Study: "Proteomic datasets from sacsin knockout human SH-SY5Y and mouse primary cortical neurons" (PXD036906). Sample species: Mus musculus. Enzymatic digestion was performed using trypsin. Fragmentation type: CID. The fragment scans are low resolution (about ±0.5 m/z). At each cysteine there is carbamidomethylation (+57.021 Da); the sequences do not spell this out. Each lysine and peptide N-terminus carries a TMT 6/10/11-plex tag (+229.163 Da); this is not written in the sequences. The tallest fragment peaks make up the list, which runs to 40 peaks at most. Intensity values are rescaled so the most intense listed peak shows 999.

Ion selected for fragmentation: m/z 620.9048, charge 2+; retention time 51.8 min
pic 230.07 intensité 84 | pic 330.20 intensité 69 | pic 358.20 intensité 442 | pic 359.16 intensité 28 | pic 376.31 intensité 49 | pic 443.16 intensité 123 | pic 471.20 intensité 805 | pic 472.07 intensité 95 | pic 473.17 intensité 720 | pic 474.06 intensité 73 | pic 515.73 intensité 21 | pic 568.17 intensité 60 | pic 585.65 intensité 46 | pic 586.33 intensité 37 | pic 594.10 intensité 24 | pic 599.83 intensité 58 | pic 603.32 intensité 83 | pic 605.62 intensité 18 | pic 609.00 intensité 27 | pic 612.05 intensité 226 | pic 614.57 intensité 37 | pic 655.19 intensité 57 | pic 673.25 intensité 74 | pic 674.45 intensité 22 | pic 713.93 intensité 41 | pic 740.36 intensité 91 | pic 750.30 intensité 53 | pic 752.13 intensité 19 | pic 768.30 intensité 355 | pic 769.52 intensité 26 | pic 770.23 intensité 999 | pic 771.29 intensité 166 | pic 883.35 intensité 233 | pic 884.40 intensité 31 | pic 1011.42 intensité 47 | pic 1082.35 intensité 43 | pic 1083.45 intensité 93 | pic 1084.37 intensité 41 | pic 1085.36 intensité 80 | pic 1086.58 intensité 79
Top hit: QLPSIPK (99%)
Calculated mass: 1239.7957 Da
Intensity explained: 83%
Organism: Mus musculus
Precursor neutral mass: 1239.795 Da
Residues whose order the peaks leave open: P6-K7
Marked peaks:
473.17 y2
586.33 y3
673.25 y4
770.23 y5
883.35 y6
358.20 b1
471.20 b2
568.17 b3
655.19 b4
768.30 b5
750.30 b5-18
330.20 a1
443.16 a2
740.36 a5
612.05 parent-18^2+
472.07 b2 iso1
474.06 y2 iso1
771.29 y5 iso1
884.40 y6 iso1